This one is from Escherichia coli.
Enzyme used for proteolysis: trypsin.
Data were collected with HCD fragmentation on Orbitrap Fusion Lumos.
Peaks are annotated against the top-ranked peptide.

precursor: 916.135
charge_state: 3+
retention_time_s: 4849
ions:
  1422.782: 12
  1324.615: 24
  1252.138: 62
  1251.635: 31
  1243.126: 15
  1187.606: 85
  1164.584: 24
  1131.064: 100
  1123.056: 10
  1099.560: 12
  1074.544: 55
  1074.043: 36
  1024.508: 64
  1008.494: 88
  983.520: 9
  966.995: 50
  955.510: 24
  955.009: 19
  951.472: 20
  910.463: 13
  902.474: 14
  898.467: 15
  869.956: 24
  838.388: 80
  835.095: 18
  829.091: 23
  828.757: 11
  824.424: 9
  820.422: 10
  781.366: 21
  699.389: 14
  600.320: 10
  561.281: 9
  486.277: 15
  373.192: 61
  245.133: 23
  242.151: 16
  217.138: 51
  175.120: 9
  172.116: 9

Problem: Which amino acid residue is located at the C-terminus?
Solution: The residue is arginine (R).

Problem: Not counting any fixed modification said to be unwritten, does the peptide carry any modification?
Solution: Yes. To be listed: carbamidomethylation on C13.

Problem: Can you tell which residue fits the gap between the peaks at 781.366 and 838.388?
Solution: The interval measures 57.022 and matches glycine (G), residue mass 57.021.

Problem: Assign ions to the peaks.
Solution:
- y1 +R, 175.120
- y4 +WAE, 561.281
- y6 +GY, 781.366
- y7 +G, 838.388
- y8 +L, 951.472
- y9 +G, 1008.494
- y11 +GV, 1164.584
- y12 +C(+57.02), 1324.615
- y15++ +PLI, 824.424
- y16++ +R, 902.474
- y17++ +E, 966.995
- y18++ +D, 1024.508
- y19++ +V, 1074.043
- y20++ +N, 1131.064
- y21++ +L, 1187.606
- y22++ +Q, 1251.635
- b2 +ML, 245.133
- b3 +Q, 373.192
- b4 +L, 486.277
- b5 +N, 600.320
- b6 +V, 699.389
- b9 +DER, 1099.560
- b12 +PLI, 1422.782
- b14++ +C(+57.02)G, 820.422
- b15++ +V, 869.956
- b16++ +G, 898.467
- b17++ +L, 955.009
- b18++ +G, 983.520
- y22-NH3++, 1243.126
- a2, 217.138
- precursor-NH3+++, 910.463
- internal LQ, 242.151
- b17++ isotope, 955.510
- y19++ isotope, 1074.544
- y22++ isotope, 1252.138

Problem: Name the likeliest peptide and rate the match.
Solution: MLQLNVDERPLIC(+57.02)GVGLGGYWAER
How sure: 99%
Close rivals: nothing close

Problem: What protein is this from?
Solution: UPF0227 protein YcfP (ycfP, P0A8E3), residues 53 to 76.